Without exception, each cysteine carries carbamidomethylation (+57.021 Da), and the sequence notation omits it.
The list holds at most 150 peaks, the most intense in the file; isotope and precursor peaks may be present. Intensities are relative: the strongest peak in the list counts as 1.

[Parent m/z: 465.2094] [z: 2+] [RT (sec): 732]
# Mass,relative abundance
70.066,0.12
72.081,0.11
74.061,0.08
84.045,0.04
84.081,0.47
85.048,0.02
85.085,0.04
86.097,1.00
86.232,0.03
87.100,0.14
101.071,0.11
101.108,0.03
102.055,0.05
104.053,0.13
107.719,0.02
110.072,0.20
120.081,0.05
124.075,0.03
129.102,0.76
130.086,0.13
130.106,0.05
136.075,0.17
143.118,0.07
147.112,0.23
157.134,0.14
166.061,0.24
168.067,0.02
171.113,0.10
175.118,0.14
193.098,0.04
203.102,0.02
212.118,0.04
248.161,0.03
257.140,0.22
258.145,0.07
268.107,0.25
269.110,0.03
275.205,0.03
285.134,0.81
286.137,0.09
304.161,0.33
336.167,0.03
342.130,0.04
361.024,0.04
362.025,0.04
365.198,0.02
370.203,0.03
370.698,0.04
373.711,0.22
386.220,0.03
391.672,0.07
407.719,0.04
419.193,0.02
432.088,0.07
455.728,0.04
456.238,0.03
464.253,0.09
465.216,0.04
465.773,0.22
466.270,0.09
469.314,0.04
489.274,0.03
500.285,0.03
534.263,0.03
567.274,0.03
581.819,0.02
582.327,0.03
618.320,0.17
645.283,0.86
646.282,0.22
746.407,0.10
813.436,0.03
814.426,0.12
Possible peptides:
  FHPEDER - 99%
Formula: C40H56N12O14 | Theoretical neutral mass: 928.4039 Da | Bond coverage: 4 of 6 | Stretches of unproven order: P3-D5
Identified fragments: 70.066 = imm P; 84.045 = imm E-H2O; 102.055 = imm E; 110.072 = imm H; 120.081 = imm F; 175.118 = y(1); 257.140 = a(2); 258.145 = a(2) isotope; 285.134 = b(2); 286.137 = b(2) isotope; 304.161 = y(2); 342.130 = internal-PED; 391.672 = y(6)^2; 645.283 = y(5); 646.282 = y(5) isotope

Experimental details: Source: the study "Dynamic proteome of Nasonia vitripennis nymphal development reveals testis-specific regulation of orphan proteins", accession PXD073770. The sample derives from Nasonia vitripennis. Digestion of the proteins employed trypsin. Spectra were acquired on Q Exactive HF.